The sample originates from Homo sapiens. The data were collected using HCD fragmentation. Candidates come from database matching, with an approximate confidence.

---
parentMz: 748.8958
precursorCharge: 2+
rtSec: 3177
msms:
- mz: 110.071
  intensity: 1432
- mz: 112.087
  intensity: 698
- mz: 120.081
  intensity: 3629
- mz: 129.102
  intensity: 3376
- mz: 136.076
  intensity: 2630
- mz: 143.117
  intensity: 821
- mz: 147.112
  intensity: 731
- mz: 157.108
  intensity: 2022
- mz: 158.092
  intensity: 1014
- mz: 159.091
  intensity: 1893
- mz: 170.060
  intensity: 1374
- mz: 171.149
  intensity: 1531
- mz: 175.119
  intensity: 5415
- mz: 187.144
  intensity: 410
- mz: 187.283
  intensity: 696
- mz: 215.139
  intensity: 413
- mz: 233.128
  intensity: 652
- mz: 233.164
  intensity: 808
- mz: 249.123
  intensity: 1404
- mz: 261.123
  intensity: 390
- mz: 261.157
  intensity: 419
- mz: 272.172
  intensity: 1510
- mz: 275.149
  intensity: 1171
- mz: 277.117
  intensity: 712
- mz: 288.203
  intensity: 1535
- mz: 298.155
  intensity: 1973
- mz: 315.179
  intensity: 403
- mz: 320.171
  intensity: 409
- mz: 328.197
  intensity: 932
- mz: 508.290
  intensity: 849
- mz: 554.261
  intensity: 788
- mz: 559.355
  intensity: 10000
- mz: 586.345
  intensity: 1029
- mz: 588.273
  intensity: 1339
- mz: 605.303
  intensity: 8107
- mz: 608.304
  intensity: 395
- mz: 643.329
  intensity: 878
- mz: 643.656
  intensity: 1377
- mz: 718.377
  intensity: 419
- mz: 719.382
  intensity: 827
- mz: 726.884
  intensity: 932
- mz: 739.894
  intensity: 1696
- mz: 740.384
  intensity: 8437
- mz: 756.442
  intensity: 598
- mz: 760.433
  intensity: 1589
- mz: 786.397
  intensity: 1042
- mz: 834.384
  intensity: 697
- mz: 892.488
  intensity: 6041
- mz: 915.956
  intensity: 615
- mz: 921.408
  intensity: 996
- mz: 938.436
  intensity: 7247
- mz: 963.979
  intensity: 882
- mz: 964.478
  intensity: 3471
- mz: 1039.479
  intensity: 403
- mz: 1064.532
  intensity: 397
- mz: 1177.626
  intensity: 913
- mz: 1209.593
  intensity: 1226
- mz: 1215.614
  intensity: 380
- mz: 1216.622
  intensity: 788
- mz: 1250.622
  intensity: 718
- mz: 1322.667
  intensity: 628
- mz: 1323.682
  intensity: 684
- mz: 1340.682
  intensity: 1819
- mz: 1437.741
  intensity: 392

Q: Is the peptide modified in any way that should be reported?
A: No, there is none to report.

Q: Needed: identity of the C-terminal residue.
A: Arginine, symbol R.

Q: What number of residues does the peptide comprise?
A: The peptide has 13 residues.

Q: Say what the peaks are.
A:
- 112.087: imm(R-NH3)
- 120.081: imm(F)
- 136.076: imm(Y)
- 157.108: y1-H2O
- 158.092: y1-NH3
- 175.119: y1
- 187.144: internal TL-CO
- 215.139: internal TL
- 288.203: y2
- 320.171: b2
- 328.197: y3-NH3
- 559.355: y5
- 588.273: b5-NH3
- 605.303: b5
- 739.894: parent-H2O^2
- 740.384: parent-NH3^2
- 892.488: y8
- 921.408: b8-NH3
- 938.436: b8
- 1039.479: b9
- 1064.532: y10
- 1177.626: y11
- 1209.593: b11
- 1322.667: b12
- 1323.682: b12+i
- 1340.682: y12

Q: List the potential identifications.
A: RYLGDFADTLGLR 0.99